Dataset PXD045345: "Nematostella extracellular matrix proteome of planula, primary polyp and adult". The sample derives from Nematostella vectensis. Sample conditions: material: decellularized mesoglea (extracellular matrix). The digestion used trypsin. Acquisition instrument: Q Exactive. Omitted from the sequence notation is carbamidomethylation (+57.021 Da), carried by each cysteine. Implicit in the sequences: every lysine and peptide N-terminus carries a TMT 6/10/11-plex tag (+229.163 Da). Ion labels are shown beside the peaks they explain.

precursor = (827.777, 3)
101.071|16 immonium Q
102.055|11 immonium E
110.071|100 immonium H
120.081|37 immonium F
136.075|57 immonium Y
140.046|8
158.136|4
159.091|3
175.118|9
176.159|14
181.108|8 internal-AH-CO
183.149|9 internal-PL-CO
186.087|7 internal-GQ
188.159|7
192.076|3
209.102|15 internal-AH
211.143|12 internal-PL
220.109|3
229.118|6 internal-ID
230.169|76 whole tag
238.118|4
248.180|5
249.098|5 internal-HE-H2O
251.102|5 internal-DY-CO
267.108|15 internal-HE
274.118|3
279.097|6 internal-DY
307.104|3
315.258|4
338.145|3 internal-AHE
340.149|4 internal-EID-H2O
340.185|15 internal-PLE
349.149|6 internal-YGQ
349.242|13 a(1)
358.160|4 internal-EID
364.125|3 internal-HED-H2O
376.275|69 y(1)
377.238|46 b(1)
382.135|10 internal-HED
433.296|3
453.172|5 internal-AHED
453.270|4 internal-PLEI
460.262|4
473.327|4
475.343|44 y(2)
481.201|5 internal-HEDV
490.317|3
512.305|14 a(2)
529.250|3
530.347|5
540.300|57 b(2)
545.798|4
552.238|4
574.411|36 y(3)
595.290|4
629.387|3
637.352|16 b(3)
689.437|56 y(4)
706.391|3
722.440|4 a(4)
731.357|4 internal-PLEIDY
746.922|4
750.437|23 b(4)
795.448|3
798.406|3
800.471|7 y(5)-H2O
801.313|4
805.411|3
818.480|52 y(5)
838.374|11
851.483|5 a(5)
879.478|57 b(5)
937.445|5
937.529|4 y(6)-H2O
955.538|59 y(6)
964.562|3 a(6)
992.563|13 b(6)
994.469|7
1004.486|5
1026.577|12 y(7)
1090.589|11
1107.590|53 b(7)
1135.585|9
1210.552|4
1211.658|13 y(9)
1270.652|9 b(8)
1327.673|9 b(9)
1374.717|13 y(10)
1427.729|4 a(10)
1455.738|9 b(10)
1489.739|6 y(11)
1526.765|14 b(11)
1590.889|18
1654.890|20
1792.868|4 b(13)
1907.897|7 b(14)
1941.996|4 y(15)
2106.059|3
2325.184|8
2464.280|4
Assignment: FYPLEIDYGQAHEDVVK
Estimated probability: 99%
Mods: only the fixed ones
Elemental formula: C110[13C]8H175N23[15N]2O33
Theoretical neutral mass: 2480.2993 Da
Protein: Poly [ADP-ribose] polymerase (NEMVEDRAFT_v1g88355, A7RNW1)
Residues: 592-608
Taxon: Nematostella vectensis
Precursor neutral mass: 2480.309 Da
Residues the ladder does not order: none